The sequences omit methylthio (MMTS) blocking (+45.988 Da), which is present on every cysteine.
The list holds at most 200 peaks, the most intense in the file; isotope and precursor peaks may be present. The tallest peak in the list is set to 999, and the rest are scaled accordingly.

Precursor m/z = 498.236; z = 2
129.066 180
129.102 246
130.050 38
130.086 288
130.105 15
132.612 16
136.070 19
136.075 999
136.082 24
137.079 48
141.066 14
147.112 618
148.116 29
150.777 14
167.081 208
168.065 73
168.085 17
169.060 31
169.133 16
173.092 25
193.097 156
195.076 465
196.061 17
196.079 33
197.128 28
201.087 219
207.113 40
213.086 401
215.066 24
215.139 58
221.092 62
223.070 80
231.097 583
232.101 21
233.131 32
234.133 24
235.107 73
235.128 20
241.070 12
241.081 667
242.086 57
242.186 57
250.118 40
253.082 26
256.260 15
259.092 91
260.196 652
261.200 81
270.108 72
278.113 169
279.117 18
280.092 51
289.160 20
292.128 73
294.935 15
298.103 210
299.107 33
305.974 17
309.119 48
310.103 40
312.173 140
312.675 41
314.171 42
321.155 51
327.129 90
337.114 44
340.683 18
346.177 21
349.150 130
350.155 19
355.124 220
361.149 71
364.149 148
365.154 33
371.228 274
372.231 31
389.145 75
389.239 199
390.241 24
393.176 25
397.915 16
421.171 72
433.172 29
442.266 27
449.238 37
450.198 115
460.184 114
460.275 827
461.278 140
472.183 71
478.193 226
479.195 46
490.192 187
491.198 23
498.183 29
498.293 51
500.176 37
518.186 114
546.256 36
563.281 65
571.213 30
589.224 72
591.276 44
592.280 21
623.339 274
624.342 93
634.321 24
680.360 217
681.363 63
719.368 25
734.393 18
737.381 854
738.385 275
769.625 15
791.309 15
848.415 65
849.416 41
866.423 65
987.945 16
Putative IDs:
#1 EEGGYAEIK [confident, 99%]
Calculated mass: 994.4607 Da
Matched intensity: 72%
Bond coverage: 8 of 8
Protein's organism: Marchantia polymorpha
Observed mass: 994.457 Da
Fragment annotation: 136.075 imm(Y), 737.381 y7, 460.275 y4, 241.081 b2-H2O, 260.196 y2, 147.112 y1, 231.097 a2, 130.086 y1-NH3, 738.385 y7 iso1, 623.339 y5, 371.228 y3-H2O, 129.102 y1-H2O, 355.124 b4-H2O, 201.087 int AE, 680.360 y6, 298.103 b3-H2O, 389.239 y3, 278.113 int GGY, 193.097 int GY-CO, 364.149 int YAE, 312.173 y5 2+, 461.278 y4 iso1, 349.150 int GGYA, 518.186 b5-H2O, 624.342 y5 iso1, 259.092 b2, 261.200 y2 iso1, 235.107 int YA, 292.128 int GYA, 421.171 int GYAE, 589.224 b6-H2O, 848.415 y8-H2O, 866.423 y8, 681.363 y6 iso1, 221.092 int GY, 242.086 b2-H2O iso1, 242.186 y2-H2O, 137.079 imm(Y) iso1, 314.171 int AEI, 312.675 y5 2+ iso1, 849.416 y8-H2O iso1, 207.113 int YA-CO, 365.154 int YAE iso1, 299.107 b3-H2O iso1, 372.231 y3-H2O iso1, 148.116 y1 iso1, 442.266 y4-H2O, 719.368 y7-H2O, 173.092 int AE-CO, 390.241 y3 iso1, 232.101 a2 iso1, 350.155 int GGYA iso1, 340.683 y6 2+, 279.117 int GGY iso1, 130.105 y1-H2O iso1

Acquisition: The sample comes from Marchantia polymorpha. The peptides come from proteins digested with trypsin. Which instrument and fragmentation? Orbitrap Exploris 480 and HCD.